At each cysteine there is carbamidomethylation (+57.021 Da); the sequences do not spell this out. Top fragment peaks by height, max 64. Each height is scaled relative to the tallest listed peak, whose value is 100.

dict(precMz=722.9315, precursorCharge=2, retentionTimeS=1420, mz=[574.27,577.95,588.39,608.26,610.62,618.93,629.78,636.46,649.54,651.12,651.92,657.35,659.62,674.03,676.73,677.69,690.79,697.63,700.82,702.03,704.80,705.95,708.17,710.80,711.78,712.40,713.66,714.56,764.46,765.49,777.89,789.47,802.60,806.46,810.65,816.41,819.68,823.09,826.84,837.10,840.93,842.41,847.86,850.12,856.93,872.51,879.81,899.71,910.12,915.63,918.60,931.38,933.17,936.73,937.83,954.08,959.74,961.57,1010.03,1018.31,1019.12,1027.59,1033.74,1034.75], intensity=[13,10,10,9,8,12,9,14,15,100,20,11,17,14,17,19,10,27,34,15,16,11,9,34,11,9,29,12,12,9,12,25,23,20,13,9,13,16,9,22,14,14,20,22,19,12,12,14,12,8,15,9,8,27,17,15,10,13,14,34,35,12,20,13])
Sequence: GSPAVDVAVKVFKK (90%)
Modifications: none
Precursor mass error: +2.4 ppm
Bonds covered: 5 of 13
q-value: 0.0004
From protein: Transthyretin (Ttr, P02767)
Protein positions: 42-55
Measured neutral mass: 1443.848 Da
Order not fixed by the main ion series: G1-S2, P3-V5, A8-V9, K10-K14
Explained peaks:
649.54,y5+
819.68,y7+
918.60,y8+
1033.74,y9+
651.12,y12++
1034.75,y9+ iso1

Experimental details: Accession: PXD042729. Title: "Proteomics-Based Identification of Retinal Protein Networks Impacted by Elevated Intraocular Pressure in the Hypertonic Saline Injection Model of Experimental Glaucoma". The sample is from Rattus norvegicus. Retinal protein extraction, reduction, alkylation and trypsin digestion; nanoLC on a 15 cm EASY-Spray PepMap C18 column with a 2 h gradient; data-dependent CID MS/MS on an LTQ Orbitrap Velos Pro; two technical repeats per sample. Sample details: strain: Brown Norway; material: retina; health: ocular hypertension; treatment: hypertonic saline episcleral vein injection; time: 3 weeks after ocular hypertension. Proteins were cut into peptides with trypsin. Instrument for these spectra: LTQ Orbitrap Velos. Fragment tolerance: 0.5 m/z.